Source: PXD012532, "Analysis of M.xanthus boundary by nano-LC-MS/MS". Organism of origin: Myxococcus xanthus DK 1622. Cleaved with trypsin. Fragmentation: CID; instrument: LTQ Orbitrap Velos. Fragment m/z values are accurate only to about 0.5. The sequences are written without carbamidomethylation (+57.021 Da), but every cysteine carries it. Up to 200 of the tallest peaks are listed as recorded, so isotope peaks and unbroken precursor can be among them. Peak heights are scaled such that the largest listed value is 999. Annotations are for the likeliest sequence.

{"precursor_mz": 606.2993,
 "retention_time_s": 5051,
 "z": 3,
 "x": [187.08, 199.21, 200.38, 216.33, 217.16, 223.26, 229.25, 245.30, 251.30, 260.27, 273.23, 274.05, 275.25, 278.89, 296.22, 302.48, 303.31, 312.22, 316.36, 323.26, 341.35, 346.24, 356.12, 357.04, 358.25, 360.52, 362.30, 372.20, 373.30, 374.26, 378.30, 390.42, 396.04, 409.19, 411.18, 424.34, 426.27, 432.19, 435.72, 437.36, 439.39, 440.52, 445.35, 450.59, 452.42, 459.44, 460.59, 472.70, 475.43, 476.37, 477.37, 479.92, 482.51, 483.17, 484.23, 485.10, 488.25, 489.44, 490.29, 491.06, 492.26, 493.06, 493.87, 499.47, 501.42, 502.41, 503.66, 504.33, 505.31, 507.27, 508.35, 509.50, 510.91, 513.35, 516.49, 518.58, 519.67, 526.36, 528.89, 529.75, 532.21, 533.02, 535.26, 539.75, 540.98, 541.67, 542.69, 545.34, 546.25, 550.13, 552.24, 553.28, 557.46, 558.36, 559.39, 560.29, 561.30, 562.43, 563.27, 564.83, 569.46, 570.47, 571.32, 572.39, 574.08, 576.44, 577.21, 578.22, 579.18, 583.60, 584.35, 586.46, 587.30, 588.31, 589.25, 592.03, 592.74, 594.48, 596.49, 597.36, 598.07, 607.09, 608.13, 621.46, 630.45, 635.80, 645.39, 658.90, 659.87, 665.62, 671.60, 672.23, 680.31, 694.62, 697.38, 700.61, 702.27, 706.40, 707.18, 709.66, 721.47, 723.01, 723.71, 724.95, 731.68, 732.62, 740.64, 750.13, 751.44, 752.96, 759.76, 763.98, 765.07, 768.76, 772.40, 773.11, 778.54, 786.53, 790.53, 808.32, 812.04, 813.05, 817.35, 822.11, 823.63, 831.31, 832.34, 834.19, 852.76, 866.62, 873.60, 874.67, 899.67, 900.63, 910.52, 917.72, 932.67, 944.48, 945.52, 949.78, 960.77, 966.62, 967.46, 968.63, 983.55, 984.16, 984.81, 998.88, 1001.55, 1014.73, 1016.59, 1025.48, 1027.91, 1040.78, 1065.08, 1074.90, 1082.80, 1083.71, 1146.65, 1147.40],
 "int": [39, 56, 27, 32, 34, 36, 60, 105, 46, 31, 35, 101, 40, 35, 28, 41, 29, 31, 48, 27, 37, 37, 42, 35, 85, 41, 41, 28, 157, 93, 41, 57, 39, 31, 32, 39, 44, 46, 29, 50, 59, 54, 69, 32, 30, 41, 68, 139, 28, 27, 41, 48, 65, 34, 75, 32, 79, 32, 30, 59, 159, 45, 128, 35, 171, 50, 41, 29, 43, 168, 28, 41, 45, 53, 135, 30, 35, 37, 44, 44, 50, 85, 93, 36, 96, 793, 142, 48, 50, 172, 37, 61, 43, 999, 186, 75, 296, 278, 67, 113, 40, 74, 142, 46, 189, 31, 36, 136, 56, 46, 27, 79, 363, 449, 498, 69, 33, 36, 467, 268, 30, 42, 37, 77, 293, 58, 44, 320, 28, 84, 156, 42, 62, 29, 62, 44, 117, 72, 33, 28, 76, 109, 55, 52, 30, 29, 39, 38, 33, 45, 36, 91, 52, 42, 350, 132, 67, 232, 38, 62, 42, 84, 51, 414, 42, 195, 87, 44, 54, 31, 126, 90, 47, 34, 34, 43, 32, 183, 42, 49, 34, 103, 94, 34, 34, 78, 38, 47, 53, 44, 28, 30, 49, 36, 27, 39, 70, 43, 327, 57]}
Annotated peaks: 558.36: y5; 822.11: b14²⁺; 587.30: b4; 772.40: b13²⁺; 1146.65: b9; 658.90: b11²⁺; 630.45: b10²⁺; 786.53: y7; 831.31: b6 or y14²⁺; 574.08: b9²⁺; 559.39: y5+i; 944.48: b7; 501.42: y4; 507.27: b8-H2O²⁺; 373.30: y3; 671.60: y6; 472.70: b7²⁺; 516.49: b8²⁺; 493.87: y9²⁺; 873.60: y8; 702.27: b5; 564.83: b9-H2O²⁺; 723.01: b12²⁺; 874.67: y8+i; 813.05: b14-H2O²⁺; 502.41: y4+i; 945.52: b7+i
Peptide call: REDWDELSDLGQVVR
Confidence: near certain
Mods: none
Precursor error: +0.5 ppm
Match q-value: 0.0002
Taxon: Myxococcus xanthus
Precursor neutral mass: 1815.876 Da